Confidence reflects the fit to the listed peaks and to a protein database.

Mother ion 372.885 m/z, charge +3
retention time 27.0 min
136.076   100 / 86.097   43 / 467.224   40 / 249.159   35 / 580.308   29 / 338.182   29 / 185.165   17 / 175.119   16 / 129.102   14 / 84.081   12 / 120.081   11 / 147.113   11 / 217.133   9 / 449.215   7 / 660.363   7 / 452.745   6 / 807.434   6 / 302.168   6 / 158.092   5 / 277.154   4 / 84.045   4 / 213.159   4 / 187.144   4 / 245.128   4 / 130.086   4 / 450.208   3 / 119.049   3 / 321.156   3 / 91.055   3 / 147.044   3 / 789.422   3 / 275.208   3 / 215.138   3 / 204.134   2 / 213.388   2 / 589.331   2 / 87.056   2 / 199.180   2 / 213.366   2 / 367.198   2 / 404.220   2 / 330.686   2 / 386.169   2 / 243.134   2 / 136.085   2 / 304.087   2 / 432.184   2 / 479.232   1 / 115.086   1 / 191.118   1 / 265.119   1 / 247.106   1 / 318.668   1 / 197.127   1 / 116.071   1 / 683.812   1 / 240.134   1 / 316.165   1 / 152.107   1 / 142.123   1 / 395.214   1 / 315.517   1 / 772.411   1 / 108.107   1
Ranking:
1. LVPFAENAKK (99%)
Modified residues: none | Elemental formula: C52H85N13O14 | Theoretical neutral mass: 1115.6339 Da | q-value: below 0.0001
Fragment ions:
136.076   100 "unknown" / 86.097   43 "Imm-L/I" / 467.224   40 "unknown" / 249.159   35 "unknown" / 580.308   29 "unknown" / 338.182   29 "unknown" / 185.165   17 "a2" / 175.119   16 "unknown" / 129.102   14 "y1-H2O" / 84.081   12 "Imm-K-NH3" / 120.081   11 "Imm-F" / 147.113   11 "y1" / 217.133   9 "unknown" / 449.215   7 "unknown" / 660.363   7 "y6" / 452.745   6 "y8++" / 807.434   6 "y7" / 302.168   6 "y8+++" / 158.092   5 "unknown" / 277.154   4 "unknown" / 84.045   4 "Imm-E-H2O" / 213.159   4 "b2" / 187.144   4 "unknown" / 245.128   4 "unknown" / 130.086   4 "y1-NH3" / 450.208   3 "unknown" / 119.049   3 "unknown" / 321.156   3 "unknown" / 91.055   3 "unknown" / 147.044   3 "unknown" / 789.422   3 "y7-H2O" / 275.208   3 "y2" / 215.138   3 "unknown" / 204.134   2 "unknown" / 213.388   2 "unknown" / 589.331   2 "y5" / 87.056   2 "Imm-N" / 199.180   2 "unknown" / 213.366   2 "unknown" / 367.198   2 "unknown" / 404.220   2 "y7++" / 330.686   2 "y6++" / 386.169   2 "internal AENA" / 243.134   2 "unknown" / 136.085   2 "unknown" / 304.087   2 "unknown" / 432.184   2 "unknown" / 479.232   1 "unknown" / 115.086   1 "unknown" / 191.118   1 "unknown" / 265.119   1 "unknown" / 247.106   1 "unknown" / 318.668   1 "unknown" / 197.127   1 "unknown" / 116.071   1 "unknown" / 683.812   1 "unknown" / 240.134   1 "unknown" / 316.165   1 "internal PFA" / 152.107   1 "unknown" / 142.123   1 "unknown" / 395.214   1 "y7-H2O++" / 315.517   1 "unknown" / 772.411   1 "unknown" / 108.107   1 "unknown"

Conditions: The sample was taken from Maribacter sp. MAR_2009_72. The sample: strain: MAR_2009_72 (DSM 29384); material: cells; medium: HaHa_100V with 0.3 g/L casamino acids; treatment: galactose; dose: 2 g/L; time: harvest at OD600 0.25. Digestion of the proteins employed trypsin. How were the spectra acquired? On Q Exactive HF, using HCD.